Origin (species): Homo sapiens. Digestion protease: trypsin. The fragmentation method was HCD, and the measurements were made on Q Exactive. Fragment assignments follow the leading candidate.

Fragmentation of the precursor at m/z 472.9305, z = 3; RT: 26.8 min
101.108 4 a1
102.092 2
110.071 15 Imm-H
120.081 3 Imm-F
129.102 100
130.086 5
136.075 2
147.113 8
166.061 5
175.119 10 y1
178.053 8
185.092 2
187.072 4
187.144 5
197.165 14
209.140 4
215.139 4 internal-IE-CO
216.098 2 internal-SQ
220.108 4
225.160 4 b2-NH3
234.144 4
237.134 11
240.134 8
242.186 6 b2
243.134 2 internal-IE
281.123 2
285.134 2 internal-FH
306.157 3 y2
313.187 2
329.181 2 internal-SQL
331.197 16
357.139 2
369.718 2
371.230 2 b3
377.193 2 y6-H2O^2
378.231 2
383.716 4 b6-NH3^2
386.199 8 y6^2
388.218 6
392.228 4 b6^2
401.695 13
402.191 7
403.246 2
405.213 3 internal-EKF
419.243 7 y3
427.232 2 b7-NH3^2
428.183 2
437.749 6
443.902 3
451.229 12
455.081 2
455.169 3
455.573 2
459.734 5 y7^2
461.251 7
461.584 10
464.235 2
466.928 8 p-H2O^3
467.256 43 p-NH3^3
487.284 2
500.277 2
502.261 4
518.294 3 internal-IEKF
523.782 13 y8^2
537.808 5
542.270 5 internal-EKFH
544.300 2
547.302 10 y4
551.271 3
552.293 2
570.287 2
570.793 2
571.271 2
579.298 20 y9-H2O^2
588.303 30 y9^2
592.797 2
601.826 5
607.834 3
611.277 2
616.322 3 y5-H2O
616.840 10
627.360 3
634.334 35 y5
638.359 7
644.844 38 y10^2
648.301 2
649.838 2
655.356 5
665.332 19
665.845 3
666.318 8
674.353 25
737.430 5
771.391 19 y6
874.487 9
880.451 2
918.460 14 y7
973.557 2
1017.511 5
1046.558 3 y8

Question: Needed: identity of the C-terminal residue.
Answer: Arginine (R)

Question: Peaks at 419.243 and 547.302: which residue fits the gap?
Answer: A residue mass of 128.059, that of glutamine (Q), matches the observed gap of 128.059.

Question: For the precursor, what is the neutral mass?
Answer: With 1.00728 as the proton mass, (m/z − 1.00728) × 3 = 1415.770 Da.

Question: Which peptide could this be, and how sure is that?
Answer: KIEKFHSQLMR
Confidence in the match: 99%
Not ruled out: nothing close

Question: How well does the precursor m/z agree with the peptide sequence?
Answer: The error is -0.8 ppm, given a calculated m/z of 472.9309.

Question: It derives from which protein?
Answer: Signal recognition particle 9 kDa protein (SRP9, P49458), residues 61 to 71.

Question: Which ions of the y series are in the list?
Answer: y1, y2, y3, y4, y5, y6, y7, y8, y9 and y10.